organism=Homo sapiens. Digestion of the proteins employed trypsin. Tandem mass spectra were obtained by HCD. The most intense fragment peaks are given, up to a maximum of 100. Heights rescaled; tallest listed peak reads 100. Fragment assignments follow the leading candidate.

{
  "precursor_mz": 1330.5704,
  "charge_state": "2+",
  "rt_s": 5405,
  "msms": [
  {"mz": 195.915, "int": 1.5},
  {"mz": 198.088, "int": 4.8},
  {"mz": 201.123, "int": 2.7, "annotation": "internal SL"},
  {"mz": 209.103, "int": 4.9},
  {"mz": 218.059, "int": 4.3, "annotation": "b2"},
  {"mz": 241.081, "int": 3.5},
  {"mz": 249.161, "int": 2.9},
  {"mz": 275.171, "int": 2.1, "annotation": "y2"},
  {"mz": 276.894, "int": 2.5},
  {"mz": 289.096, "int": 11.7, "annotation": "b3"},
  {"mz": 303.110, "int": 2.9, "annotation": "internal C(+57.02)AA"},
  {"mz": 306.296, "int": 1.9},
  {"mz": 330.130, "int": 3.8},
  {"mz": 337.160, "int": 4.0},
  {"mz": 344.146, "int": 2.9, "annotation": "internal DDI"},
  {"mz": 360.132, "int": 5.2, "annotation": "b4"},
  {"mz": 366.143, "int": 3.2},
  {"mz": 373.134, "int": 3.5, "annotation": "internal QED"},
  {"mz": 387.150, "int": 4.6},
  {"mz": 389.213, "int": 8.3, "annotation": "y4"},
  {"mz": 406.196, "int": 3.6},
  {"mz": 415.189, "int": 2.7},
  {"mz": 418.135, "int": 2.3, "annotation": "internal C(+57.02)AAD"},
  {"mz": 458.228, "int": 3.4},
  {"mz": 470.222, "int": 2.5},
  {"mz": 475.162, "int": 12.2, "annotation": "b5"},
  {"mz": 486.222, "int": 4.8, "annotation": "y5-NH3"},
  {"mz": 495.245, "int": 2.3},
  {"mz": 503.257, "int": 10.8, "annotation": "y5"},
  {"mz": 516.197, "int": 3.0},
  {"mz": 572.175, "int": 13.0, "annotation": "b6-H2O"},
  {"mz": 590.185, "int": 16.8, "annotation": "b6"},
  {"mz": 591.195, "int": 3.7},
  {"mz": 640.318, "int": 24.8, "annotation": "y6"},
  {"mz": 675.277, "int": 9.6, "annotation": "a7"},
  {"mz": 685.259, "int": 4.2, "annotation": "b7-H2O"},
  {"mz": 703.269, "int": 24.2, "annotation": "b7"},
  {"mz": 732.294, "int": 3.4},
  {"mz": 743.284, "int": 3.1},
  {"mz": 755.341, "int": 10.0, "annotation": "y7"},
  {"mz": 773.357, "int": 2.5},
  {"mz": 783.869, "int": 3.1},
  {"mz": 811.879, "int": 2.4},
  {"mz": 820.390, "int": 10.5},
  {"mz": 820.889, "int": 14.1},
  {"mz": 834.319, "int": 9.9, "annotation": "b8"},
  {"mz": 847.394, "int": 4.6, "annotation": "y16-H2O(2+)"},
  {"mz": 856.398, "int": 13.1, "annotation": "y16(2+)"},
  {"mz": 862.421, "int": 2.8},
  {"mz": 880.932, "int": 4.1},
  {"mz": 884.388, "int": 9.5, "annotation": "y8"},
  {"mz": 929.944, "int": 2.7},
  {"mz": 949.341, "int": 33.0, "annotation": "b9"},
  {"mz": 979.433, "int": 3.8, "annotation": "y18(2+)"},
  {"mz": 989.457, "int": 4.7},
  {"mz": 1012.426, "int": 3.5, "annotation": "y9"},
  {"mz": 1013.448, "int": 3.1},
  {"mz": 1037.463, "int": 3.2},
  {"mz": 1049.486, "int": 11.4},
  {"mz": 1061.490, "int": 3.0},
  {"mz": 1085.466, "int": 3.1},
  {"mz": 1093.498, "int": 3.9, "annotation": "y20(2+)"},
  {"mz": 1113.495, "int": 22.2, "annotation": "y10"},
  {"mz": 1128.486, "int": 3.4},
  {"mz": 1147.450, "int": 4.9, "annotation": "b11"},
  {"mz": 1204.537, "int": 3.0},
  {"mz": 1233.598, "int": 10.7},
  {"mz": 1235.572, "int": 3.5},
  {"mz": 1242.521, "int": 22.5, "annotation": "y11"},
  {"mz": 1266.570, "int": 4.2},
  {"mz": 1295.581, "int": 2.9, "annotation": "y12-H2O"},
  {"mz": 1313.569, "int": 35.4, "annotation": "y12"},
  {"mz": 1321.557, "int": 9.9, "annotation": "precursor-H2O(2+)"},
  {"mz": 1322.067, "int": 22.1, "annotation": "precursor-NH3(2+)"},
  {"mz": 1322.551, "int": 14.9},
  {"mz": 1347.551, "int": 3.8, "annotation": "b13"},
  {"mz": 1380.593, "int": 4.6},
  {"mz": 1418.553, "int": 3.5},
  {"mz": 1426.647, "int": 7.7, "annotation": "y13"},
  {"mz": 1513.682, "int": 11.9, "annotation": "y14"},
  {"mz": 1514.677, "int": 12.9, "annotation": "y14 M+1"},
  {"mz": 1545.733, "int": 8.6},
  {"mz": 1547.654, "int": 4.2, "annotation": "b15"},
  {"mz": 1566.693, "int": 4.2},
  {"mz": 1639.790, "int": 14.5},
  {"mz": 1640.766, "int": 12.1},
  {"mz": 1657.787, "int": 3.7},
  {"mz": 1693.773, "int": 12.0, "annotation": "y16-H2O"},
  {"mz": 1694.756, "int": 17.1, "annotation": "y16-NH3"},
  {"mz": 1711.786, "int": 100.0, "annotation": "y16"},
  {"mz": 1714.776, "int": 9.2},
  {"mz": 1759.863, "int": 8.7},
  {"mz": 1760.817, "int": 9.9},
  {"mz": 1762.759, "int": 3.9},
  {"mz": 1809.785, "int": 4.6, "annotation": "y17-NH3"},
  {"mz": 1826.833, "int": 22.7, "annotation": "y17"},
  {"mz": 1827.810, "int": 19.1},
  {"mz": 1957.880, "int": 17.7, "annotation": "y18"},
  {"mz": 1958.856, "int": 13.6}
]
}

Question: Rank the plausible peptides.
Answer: GC(+57.02)AADDIMDPTSLAETQEDHNGGQK
Reliability: very strong

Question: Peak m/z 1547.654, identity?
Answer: The peak at m/z 1547.654 is b15: the first 15 residues (GCAADDIMDPTSLAE), charge 1+.

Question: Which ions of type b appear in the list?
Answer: b2, b3, b4, b5, b6, b7, b8, b9, b11, b13 and b15.

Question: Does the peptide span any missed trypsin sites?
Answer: Missed cleavages: none.

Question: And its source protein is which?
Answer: Integrin beta-2 (ITGB2, P05107), residues 72 to 96.